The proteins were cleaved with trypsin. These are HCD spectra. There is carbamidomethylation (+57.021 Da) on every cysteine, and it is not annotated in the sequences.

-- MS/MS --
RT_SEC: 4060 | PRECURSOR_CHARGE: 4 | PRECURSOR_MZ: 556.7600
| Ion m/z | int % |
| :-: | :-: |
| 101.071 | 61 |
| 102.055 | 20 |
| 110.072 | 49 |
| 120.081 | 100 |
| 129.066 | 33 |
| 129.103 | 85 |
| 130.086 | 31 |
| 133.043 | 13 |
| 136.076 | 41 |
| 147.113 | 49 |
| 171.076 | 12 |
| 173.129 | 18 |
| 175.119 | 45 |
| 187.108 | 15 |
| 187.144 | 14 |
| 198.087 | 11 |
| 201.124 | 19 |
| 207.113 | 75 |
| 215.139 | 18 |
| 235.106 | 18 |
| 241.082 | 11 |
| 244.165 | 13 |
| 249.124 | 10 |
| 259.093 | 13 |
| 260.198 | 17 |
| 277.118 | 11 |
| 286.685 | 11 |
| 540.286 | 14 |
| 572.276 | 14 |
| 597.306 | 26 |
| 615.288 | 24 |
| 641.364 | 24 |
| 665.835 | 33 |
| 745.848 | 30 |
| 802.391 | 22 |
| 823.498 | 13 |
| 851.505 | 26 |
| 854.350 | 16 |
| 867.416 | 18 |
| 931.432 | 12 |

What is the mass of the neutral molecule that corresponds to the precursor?
2223.011 Da, the result of (m/z minus 1.00728) times 4.

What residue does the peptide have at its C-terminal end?
That is arginine (R).

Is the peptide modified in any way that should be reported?
No, none.

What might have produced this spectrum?
1. GASFEELCHNYTQDRLQR (confidence 99%)

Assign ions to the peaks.
a2+ 101.071
immonium E 102.055
immonium H 110.072
immonium F 120.081
b2+ 129.066
immonium C(cam) 133.043
immonium Y 136.076
y1+ 175.119
b3-H2O+ 198.087
internal-SF-CO 207.113
internal-SF 235.106
internal-EE-H2O 241.082
internal-FE-CO 249.124
internal-EE 259.093
internal-FE 277.118
y4++ 286.685
y8++ 540.286
y9++ 597.306
y10++ 665.835
y11++ 745.848
y12++ 802.391
y14++ 931.432

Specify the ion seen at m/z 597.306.
m/z: 597.306 | Ion: y9++ | Description: the last 9 residues (NYTQDRLQR), charge 2+

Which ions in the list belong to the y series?
y1, y4, y8, y9, y10, y11, y12 and y14.

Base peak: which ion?
m/z 120.081, ion immonium F, the immonium ion of phenylalanine.